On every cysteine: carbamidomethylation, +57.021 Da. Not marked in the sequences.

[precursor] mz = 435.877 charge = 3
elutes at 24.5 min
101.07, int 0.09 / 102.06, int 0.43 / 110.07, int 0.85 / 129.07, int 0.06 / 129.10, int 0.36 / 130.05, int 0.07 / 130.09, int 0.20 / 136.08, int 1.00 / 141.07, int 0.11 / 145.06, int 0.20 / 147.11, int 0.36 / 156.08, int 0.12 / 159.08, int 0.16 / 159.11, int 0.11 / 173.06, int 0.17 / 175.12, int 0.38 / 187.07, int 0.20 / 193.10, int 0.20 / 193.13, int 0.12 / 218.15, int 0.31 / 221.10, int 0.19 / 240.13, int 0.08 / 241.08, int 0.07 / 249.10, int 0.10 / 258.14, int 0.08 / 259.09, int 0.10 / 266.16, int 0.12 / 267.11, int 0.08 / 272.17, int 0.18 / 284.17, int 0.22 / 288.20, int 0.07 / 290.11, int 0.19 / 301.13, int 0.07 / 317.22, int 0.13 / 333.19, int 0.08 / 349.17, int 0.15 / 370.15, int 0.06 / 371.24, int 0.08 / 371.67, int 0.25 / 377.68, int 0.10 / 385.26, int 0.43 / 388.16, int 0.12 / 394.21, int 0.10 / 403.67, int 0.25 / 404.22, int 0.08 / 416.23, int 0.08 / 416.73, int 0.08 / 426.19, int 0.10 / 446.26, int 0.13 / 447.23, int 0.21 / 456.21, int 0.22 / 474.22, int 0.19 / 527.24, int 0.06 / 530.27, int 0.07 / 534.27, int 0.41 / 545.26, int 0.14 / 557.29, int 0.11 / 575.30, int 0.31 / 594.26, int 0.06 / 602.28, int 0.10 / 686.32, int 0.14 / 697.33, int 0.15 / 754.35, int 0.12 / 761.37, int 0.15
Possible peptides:
* KEESAGEEQ(+0.98)VAK: very high
Calculated mass: 1304.6096 Da; Matched intensity: 30%; Bond coverage: 9 of 11; From protein: Neurofilament light polypeptide (Nefl, P08551); Protein positions: 529-540; Measured neutral mass: 1304.609 Da
Peak assignments: y1 at 147.11; y2 at 218.15; y3 at 317.22; y3²⁺ at 159.11; y4 at 446.26; y5 at 575.30; y7 at 761.37; b2 at 258.14; b4 at 474.22; b5 at 545.26; b6 at 602.28; y1-H2O at 129.10; y1-NH3 at 130.09; y5-H2O at 557.29; b2-H2O at 240.13; b4-H2O at 456.21; b5-H2O at 527.24; immonium E at 102.06

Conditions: Taxonomy: Mus musculus. The protease here was trypsin. Mass spectrometer: Q Exactive Plus. Fragmentation method: HCD.